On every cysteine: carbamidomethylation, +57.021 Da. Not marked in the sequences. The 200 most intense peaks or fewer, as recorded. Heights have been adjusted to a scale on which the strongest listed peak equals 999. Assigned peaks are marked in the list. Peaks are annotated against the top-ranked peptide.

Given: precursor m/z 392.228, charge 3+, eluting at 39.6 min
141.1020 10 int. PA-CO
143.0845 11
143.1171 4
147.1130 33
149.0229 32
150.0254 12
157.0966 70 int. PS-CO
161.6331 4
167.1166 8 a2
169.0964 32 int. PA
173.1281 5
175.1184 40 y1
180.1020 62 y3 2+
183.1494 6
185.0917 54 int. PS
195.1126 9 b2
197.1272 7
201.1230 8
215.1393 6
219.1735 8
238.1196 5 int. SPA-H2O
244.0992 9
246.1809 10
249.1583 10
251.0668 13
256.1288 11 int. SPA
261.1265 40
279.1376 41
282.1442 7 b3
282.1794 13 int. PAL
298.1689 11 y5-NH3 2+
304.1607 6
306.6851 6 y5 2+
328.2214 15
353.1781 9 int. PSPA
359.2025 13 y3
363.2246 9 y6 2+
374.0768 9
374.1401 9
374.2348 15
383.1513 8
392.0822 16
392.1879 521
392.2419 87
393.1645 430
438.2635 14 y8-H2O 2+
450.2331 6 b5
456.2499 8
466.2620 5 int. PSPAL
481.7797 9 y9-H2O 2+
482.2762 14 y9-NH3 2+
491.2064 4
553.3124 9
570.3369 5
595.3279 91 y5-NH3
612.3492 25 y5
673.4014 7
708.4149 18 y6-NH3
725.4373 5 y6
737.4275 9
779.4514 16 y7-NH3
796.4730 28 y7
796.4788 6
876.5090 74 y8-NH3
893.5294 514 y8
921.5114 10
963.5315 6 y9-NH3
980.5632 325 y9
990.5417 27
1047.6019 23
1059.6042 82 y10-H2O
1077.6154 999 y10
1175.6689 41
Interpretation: PPSPALPRPSR (0.99)
Mods: none; Molecular formula: C52H87N17O14; Explained intensity: 63%; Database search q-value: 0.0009; Protein match: Synaptopodin (SYNPO, Q8N3V7); Residues: 852-862; Species: Homo sapiens; Measured neutral mass: 1173.662 Da; Peptide ends: one end was not made by the enzyme; Order taken from the database: P7-R8, P9-S10

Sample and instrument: Organism of origin: Homo sapiens. FFPE kidney sections; glomeruli laser-microdissected, heat-extracted in Tris/zwittergent, reduced (TCEP), alkylated, trypsin/LysC digested; nanoLC C18 80-min gradient, DDA on Orbitrap Exploris 480 or Q Exactive HF. Conditions of this sample: material: laser-microdissected glomeruli (FFPE kidney biopsy); clinical group: C3 glomerulonephritis. Digestion protease: trypsin.